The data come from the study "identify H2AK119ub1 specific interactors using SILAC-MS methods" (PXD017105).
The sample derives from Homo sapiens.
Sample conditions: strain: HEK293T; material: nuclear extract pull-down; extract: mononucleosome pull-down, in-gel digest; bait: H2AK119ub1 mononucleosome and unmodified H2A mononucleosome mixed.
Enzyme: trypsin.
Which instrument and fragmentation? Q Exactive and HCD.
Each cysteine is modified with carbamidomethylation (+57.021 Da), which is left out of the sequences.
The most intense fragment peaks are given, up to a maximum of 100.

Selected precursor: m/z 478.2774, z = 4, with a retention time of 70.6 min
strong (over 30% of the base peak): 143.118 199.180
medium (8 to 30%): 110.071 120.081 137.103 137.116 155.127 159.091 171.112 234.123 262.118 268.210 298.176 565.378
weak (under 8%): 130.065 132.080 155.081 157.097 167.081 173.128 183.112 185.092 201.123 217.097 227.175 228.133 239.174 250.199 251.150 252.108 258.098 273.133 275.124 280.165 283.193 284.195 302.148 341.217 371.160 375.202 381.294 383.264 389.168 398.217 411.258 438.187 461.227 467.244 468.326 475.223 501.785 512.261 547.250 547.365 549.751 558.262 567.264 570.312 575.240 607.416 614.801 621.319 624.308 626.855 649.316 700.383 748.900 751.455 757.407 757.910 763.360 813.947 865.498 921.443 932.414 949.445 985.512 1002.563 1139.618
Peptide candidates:
* GLLINFIHHNWPSLLK(+8): 0.99
Modifications: a heavy SILAC label on K16; Mass error: -0.7 ppm; Intensity explained: 84%; Backbone bonds with an ion: 14 of 15; Protein: DNA topoisomerase 2-beta (TOP2B, Q02880); Position in protein: 572-587; Order taken from the database: G1-L2
Fragment ions: 110.071 = imm H; 120.081 = imm F; 137.116 = y1-H2O; 143.118 = a2; 155.127 = y1; 157.097 = internal-PS-CO; 159.091 = imm W; 167.081 = internal-PS-H2O; 171.112 = b2; 173.128 = internal-SL-CO; 183.112 = internal-SL-H2O; 185.092 = internal-PS; 199.180 = internal-LL-CO; 201.123 = internal-SL; 227.175 = internal-LL; 228.133 = internal-IN; 234.123 = internal-NF-CO; 250.199 = y2-H2O; 251.150 = internal-IH; 252.108 = internal-HN; 262.118 = internal-NF; 268.210 = y2; 275.124 = internal-HH; 280.165 = internal-PSL-H2O; 283.193 = y5++; 284.195 = b3; 298.176 = internal-PSL; 341.217 = internal-LIN; 375.202 = internal-INF; 381.294 = y3; 389.168 = internal-HHN; 398.217 = internal-FIH; 411.258 = internal-PSLL; 438.187 = internal-HNW; 468.326 = y4; 501.785 = y8++; 512.261 = internal-NFIH; 547.365 = y5-H2O; 565.378 = y5; 570.312 = y9++; 626.855 = y10++; 700.383 = y11++; 748.900 = y12-NH3++; 751.455 = y6; 757.407 = y12++; 757.910 = y12++ M+1; 813.947 = y13++; 865.498 = y7; 1002.563 = y8; 1139.618 = y9